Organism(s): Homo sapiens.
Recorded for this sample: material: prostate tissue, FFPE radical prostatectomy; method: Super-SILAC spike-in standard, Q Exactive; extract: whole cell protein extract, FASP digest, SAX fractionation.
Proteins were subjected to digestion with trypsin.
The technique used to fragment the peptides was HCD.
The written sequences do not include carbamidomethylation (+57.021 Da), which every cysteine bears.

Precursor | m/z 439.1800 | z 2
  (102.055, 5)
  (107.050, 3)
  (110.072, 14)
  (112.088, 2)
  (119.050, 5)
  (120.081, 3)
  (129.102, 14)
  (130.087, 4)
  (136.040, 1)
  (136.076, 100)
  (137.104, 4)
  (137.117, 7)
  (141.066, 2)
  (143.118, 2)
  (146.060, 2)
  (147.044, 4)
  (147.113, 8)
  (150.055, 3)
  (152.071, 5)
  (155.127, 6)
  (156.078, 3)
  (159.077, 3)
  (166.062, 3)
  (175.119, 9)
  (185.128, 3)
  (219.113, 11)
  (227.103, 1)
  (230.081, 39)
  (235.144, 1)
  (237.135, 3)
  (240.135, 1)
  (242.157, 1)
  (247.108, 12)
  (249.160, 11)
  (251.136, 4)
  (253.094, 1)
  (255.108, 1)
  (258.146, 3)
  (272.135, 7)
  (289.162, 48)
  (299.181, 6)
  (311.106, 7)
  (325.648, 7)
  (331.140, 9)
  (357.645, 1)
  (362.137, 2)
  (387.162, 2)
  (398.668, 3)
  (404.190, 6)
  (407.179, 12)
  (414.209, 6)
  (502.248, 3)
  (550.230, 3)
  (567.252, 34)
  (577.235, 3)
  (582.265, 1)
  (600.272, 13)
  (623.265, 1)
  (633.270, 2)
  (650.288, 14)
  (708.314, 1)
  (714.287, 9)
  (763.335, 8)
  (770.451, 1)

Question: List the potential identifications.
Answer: YM(ox)YDNR - 99%

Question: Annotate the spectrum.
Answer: 136.076 is imm(Y), 289.162 is y2+, 567.252 is y4+, 650.288 is y5-CH4SO+, 407.179 is precursor-CH4SO++, 247.108 is b2-CH4SO+, 175.119 is y1+, 714.287 is y5+, 311.106 is b2+, 325.648 is y5-CH4SO++, 272.135 is y2-NH3+, 404.190 is y3+, 550.230 is y4-NH3+, 387.162 is y3-NH3+, 112.088 is imm(R-NH3), 357.645 is y5++